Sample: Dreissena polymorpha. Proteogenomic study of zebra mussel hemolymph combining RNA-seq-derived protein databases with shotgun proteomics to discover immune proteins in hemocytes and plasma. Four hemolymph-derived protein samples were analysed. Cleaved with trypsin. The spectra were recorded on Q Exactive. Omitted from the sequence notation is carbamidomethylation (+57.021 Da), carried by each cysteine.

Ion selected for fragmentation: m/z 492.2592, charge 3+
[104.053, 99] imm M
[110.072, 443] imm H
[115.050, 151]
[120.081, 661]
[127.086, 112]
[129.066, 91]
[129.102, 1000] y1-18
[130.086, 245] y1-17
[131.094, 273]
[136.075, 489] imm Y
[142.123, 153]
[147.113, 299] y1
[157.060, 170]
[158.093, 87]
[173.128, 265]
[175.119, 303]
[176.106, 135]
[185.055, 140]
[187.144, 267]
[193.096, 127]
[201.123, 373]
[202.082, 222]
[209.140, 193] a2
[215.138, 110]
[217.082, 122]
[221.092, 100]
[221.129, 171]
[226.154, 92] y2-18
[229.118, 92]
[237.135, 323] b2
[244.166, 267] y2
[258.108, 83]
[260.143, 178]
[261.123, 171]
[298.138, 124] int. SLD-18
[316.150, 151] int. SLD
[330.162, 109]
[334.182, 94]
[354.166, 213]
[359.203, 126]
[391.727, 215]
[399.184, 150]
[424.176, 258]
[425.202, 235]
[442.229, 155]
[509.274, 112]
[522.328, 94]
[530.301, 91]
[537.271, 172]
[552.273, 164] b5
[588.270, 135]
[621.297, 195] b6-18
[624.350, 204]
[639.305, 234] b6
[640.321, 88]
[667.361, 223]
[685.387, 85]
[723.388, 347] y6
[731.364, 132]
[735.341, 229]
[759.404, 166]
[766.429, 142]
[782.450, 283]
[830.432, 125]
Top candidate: HVSLDSIGYMKPK
Assignment confidence: 0.90
Other candidates: nothing close
PTMs: none
Molecular formula: C66H107N17O19S
Mass error: -6.2 ppm
Order not shown by the fragments: H1-V2, S3-D5, G8-K11